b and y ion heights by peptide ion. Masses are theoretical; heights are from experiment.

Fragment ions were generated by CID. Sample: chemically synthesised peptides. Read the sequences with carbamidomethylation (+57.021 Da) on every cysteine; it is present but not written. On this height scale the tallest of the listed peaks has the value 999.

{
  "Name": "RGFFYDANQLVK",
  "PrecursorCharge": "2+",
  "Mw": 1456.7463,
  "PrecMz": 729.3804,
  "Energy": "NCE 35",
  "data": {"246.181": [70, "y2"], "359.265": [60, "y3"], "361.198": [20, "b3"], "393.682": [30, "b6^2+"], "429.201": [90, "b7^2+"], "486.222": [150, "b8^2+"], "487.324": [30, "y4"], "508.267": [150, "b4"], "549.285": [10, "y9^2+"], "550.251": [589, "b9^2+"], "601.367": [30, "y5"], "606.793": [150, "b10^2+"], "656.328": [40, "b11^2+"], "671.330": [200, "b5"], "672.404": [629, "y6"], "786.357": [999, "b6"], "787.431": [440, "y7"], "857.394": [260, "b7"], "950.494": [20, "y8"], "971.437": [150, "b8"], "1097.563": [20, "y9"], "1099.496": [559, "b9"], "1212.580": [509, "b10"], "1301.652": [40, "y11"], "1311.648": [430, "b11"]}
}

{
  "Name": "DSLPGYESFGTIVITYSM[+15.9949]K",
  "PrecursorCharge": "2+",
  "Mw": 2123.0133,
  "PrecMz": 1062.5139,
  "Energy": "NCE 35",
  "data": {"381.180": [20, "y3"], "544.244": [30, "y4"], "633.288": [10, "b6"], "645.291": [110, "y5"], "758.375": [80, "y6"], "762.330": [20, "b7"], "857.444": [90, "y7"], "904.942": [999, "y16^2+"], "961.484": [80, "y17^2+"], "970.528": [40, "y8"], "996.431": [30, "b9"], "1053.452": [20, "b10"], "1071.575": [10, "y9"], "1128.597": [90, "y10"], "1154.500": [10, "b11"], "1267.584": [30, "b12"], "1275.665": [30, "y11"], "1362.697": [70, "y12"], "1366.652": [30, "b13"], "1479.737": [40, "b14"], "1491.740": [40, "y13"], "1580.784": [10, "b15"], "1808.878": [10, "y16"]}
}

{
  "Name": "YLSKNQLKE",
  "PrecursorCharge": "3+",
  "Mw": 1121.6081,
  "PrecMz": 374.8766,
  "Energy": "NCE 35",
  "data": {"148.060": [20, "y1"], "276.155": [10, "y2"], "277.155": [150, "b2"], "389.239": [10, "y3"], "423.738": [999, "y7^2+"], "424.237": [390, "b7^2+"], "480.280": [200, "y8^2+"], "488.285": [20, "b8^2+"], "631.341": [10, "y5"]}
}

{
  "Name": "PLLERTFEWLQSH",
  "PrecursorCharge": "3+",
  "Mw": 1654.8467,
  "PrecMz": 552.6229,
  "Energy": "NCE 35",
  "data": {"211.144": [101, "b2"], "243.109": [51, "y2"], "324.228": [25, "b3"], "335.669": [13, "y5^2+"], "355.713": [13, "b6^2+"], "371.167": [38, "y3"], "429.248": [51, "b7^2+"], "453.271": [38, "b4"], "484.251": [126, "y4"], "493.769": [101, "b8^2+"], "524.248": [63, "y8^2+"], "586.809": [89, "b9^2+"], "602.299": [63, "y9^2+"], "643.351": [51, "b10^2+"], "666.820": [266, "y10^2+"], "670.331": [126, "y5"], "707.380": [76, "b11^2+"], "710.420": [25, "b6"], "723.362": [999, "y11^2+"], "750.896": [51, "b12^2+"], "779.904": [569, "y12^2+"], "799.373": [38, "y6"], "857.488": [25, "b7"], "986.531": [63, "b8"], "1172.610": [25, "b9"], "1203.591": [38, "y9"], "1285.694": [13, "b10"]}
}

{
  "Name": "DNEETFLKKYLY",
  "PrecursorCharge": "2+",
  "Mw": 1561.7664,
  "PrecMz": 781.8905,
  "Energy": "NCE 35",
  "data": {"230.077": [70, "b2"], "295.165": [130, "y2"], "359.120": [130, "b3"], "458.229": [60, "y3"], "487.789": [10, "y7^2+"], "488.162": [140, "b4"], "489.232": [80, "b8^2+"], "538.313": [70, "y8^2+"], "553.280": [70, "b9^2+"], "586.324": [480, "y4"], "589.210": [120, "b5"], "602.834": [240, "y9^2+"], "634.812": [490, "b10^2+"], "667.356": [250, "y10^2+"], "691.354": [899, "b11^2+"], "714.419": [509, "y5"], "724.377": [999, "y11^2+"], "736.278": [140, "b6"], "827.503": [330, "y6"], "849.362": [200, "b7"], "974.571": [340, "y7"], "977.457": [60, "b8"], "1075.619": [420, "y8"], "1105.552": [460, "b9"], "1204.661": [150, "y9"], "1268.616": [290, "b10"], "1333.704": [40, "y10"], "1381.700": [30, "b11"]}
}

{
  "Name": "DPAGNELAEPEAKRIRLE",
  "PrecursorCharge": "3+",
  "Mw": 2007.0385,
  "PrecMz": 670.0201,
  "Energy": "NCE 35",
  "data": {"213.087": [30, "b2"], "265.668": [60, "y4^2+"], "284.124": [80, "b3"], "341.146": [60, "b4"], "443.285": [40, "y7^2+"], "455.188": [40, "b5"], "530.330": [10, "y4"], "556.333": [330, "y9^2+"], "584.231": [90, "b6"], "620.854": [140, "y10^2+"], "656.373": [430, "y11^2+"], "661.815": [90, "b13^2+"], "697.315": [70, "b7"], "712.915": [500, "y12^2+"], "768.352": [90, "b8"], "777.436": [160, "y13^2+"], "834.457": [400, "y14^2+"], "862.968": [999, "y15^2+"], "874.458": [20, "b16^2+"], "897.395": [60, "b9"], "898.487": [430, "y16^2+"], "931.000": [30, "b17^2+"], "947.013": [10, "y17^2+"]}
}

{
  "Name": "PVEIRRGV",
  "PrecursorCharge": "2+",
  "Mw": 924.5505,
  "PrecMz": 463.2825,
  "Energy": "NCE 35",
  "data": {"197.128": [240, "b2"], "298.182": [10, "b5^2+"], "300.701": [999, "y5^2+"], "326.171": [240, "b3"], "331.209": [160, "y3"], "365.222": [160, "y6^2+"], "376.232": [270, "b6^2+"], "404.743": [220, "b7^2+"], "439.255": [40, "b4"], "487.310": [20, "y4"], "595.356": [90, "b5"], "600.394": [170, "y5"], "729.437": [50, "y6"], "808.479": [20, "b7"]}
}